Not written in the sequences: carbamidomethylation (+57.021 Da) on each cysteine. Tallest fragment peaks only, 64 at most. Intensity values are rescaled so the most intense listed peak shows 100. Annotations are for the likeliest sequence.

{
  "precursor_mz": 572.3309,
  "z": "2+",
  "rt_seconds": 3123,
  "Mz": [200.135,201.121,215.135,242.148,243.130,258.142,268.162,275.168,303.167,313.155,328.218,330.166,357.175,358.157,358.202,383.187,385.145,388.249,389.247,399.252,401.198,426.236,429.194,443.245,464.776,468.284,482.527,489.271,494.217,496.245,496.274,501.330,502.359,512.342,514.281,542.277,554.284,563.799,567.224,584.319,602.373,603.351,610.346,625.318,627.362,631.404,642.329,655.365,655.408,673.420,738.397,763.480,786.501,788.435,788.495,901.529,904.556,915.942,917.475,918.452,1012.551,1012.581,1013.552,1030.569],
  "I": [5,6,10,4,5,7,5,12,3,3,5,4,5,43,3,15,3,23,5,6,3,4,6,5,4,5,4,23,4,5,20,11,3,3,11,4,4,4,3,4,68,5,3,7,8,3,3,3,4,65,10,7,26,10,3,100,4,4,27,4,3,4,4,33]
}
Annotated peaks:
275.168 y2 +QK
388.249 y3 +I
501.330 y4 +L
602.373 y5 +T
673.420 y6 +A
786.501 y7 +L
901.529 y8 +D
1030.569 y9 +E
243.130 b2 +LE
358.157 b3 +D
542.277 b5 +LA
258.142 y2-NH3
655.408 y6-H2O
1012.551 y9-H2O
1013.552 y9-NH3
625.318 b6-H2O
738.397 b7-H2O
215.135 a2
330.166 a3
514.281 a5
242.148 internal IQ
328.218 internal TLI
401.198 internal DLAT
429.194 internal EDLA
Sequence: LEDLATLIQK, 0.99
Mods: none
Chemical formula: C51H90N12O17
Cleavages seen: 8 of 9
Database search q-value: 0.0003
Protein: Unconventional myosin-Ib (MYO1B, O43795)
Position in protein: 704-713
Neutral mass: 1142.647 Da
Residues whose order the peaks leave open: Q9-K10

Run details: The sample was taken from Homo sapiens. The sample: strain: FreeStyle 293-F; material: cells; treatment: vehicle (DMSO); time: 10 min. Enzyme used for proteolysis: trypsin.